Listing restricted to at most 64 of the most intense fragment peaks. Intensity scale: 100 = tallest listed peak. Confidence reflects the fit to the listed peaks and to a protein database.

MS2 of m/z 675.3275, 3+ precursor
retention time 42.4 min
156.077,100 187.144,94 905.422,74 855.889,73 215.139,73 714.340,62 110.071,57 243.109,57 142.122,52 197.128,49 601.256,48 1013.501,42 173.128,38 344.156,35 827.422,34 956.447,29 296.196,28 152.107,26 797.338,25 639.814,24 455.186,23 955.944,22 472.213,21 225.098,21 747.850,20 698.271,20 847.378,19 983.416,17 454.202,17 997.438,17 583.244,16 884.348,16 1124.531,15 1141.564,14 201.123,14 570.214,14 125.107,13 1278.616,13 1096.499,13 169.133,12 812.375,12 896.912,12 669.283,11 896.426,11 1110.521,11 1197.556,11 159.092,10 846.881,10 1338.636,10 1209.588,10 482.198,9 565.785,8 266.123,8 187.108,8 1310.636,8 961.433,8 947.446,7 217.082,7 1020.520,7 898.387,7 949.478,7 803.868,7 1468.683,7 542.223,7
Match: LTVSESEHQWLLEQTSH
Chance of being right: 99%
Modified residues: none
Theoretical neutral mass: 2022.9647 Da
Mass error: -2.0 ppm
Share of listed intensity explained: 78%
Species: Homo sapiens
Neutral mass: 2022.961 Da
Explained peaks: [(110.071, "imm. H"), (156.077, "y1+"), (159.092, "imm. W"), (173.128, "internal TV-CO"), (187.108, "internal VS"), (187.144, "a2+"), (197.128, "b2-H2O+"), (201.123, "internal TV"), (215.139, "b2+"), (217.082, "internal SE"), (225.098, "y2-H2O+"), (243.109, "y2+"), (266.123, "internal HQ"), (296.196, "b3-H2O+"), (344.156, "y3+"), (454.202, "y4-H2O+"), (455.186, "y4-NH3+"), (472.213, "y4+"), (482.198, "internal SEHQ"), (583.244, "y5-H2O+"), (601.256, "y5+"), (639.814, "y10++"), (714.340, "y6+"), (747.850, "y12++"), (812.375, "y13++"), (827.422, "y7+"), (846.881, "y14-H2O++"), (847.378, "y14-NH3++"), (855.889, "y14++"), (896.912, "y15-NH3++"), (905.422, "y15++"), (955.944, "y16++"), (956.447, "y16++ isotope"), (1013.501, "y8+"), (1124.531, "y9-NH3+"), (1141.564, "y9+"), (1197.556, "b10+"), (1278.616, "y10+"), (1310.636, "b11+")]

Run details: Organism of origin: Homo sapiens. Note that fragmentation was by HCD.